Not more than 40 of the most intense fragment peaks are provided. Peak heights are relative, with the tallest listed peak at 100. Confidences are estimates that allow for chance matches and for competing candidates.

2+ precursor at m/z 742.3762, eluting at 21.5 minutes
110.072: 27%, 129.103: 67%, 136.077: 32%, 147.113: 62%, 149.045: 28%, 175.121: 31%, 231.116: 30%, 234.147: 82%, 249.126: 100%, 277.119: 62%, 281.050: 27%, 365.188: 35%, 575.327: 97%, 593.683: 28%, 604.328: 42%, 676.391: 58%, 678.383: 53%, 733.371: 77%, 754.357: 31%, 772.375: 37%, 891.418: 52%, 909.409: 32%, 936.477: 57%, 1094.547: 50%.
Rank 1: EFLGTHSHPLMSK (very strong, 99%)
Modified residues: none
Elemental formula: C66H102N18O19S
Calculated monoisotopic mass: 1482.7289 Da
Precursor error: +6.0 ppm
Intensity explained: 73%
Bond coverage: 8 of 12
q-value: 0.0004
Source protein: Phosphatidylserine decarboxylase proenzyme 1, mitochondrial (PSD1, P39006)
Neutral mass: 1482.738 Da
Residues whose order the peaks leave open: E1-F2, G4-T5, H6-S7, P9-L10
Ion assignments:
110.072  immonium H
129.103  y1-H2O
147.113  y1
234.147  y2
249.126  a2
277.119  b2
365.188  y3
575.327  y5
604.328  y11(2+)
733.371  precursor-H2O(2+)
754.357  b7-H2O
772.375  b7
891.418  b8-H2O
936.477  y8
1094.547  y10

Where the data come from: Taxonomy: Saccharomyces cerevisiae. Experimental condition: material: mitochondria; genotype: wild type; method: Orbitrap Exploris 480, DDA positive mode. The enzyme used for digestion was trypsin. Fragmentation by HCD.